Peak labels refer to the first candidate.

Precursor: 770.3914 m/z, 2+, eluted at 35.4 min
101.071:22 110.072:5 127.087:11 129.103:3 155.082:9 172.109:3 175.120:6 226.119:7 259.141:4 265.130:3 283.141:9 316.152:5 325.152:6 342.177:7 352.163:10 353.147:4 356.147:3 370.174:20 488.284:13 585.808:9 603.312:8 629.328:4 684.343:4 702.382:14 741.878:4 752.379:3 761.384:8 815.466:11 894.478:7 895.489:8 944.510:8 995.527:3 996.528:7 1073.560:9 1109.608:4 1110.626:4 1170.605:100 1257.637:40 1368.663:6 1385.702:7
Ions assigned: 175.120 (y1); 488.284 (y4); 603.312 (y5); 702.382 (y6); 815.466 (y7); 944.510 (y8); 1073.560 (y9); 1170.605 (y10); 585.808 (y10++); 1257.637 (y11); 629.328 (y11++); 1385.702 (y12); 741.878 (y13++); 155.082 (b2); 283.141 (b3); 370.174 (b4); 1368.663 (y12-NH3); 684.343 (y12-H2O++); 265.130 (b3-H2O); 352.163 (b4-H2O); 353.147 (b4-NH3); 127.087 (a2); 342.177 (a4); 761.384 (precursor-H2O++); 226.119 (int(PQ)); 356.147 (int(PEE)); 101.071 (Q immonium)
Best match: GPQSPEEIVDALER
Chance of being right: 99%
Other candidates: none
Mods: none; Theoretical neutral mass: 1538.7577 Da; Error: +6.9 ppm; From protein: ATP-dependent 6-phosphofructokinase (pfkA, Q72AD6); Neutral mass: 1538.768 Da; Stretches of unproven order: A11-E13

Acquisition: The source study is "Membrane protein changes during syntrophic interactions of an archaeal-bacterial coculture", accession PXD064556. Organisms in this study: Nitratidesulfovibrio vulgaris str. Hildenborough and Methanococcus maripaludis S2. Conditions of this sample: material: whole cells; medium: CCMA medium, anaerobic, 37 °C; time: stationary phase. Protease: trypsin. Fragmentation: HCD; instrument: Orbitrap Exploris 480.